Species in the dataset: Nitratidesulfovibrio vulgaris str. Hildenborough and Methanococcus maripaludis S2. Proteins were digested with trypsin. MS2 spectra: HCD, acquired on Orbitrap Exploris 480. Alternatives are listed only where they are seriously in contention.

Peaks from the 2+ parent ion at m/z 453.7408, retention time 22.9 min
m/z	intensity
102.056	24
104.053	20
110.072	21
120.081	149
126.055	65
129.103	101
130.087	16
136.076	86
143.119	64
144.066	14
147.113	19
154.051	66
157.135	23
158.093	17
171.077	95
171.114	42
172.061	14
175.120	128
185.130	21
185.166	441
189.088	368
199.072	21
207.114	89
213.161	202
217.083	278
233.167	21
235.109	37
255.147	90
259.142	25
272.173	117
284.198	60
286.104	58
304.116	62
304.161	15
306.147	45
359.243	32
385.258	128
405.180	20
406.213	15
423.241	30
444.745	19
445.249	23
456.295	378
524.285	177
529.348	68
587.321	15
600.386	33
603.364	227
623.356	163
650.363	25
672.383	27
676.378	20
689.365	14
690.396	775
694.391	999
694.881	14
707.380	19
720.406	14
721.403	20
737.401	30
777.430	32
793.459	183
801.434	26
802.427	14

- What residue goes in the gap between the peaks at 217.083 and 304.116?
  The gap is 87.033, which matches serine (S), residue mass 87.032.

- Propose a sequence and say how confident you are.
  SESFALPR 0.99

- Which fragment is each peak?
    175.120 y1+
  272.173 y2+
  385.258 y3+
  456.295 y4+
  603.364 y5+
  690.396 y6+
  217.083 b2+
  304.116 b3+
  158.093 y1-NH3+
  255.147 y2-NH3+
  672.383 y6-H2O+
  801.434 y7-H2O+
  199.072 b2-H2O+
  286.104 b3-H2O+
  189.088 a2+
  157.135 int(AL-CO)
  185.130 int(AL)
  207.114 int(SF-CO)
  235.109 int(SF)
  306.147 int(SFA)
  102.056 imm. E
  120.081 imm. F

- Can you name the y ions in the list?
  y1, y2, y3, y4, y5 and y6.

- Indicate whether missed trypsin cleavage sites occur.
  None.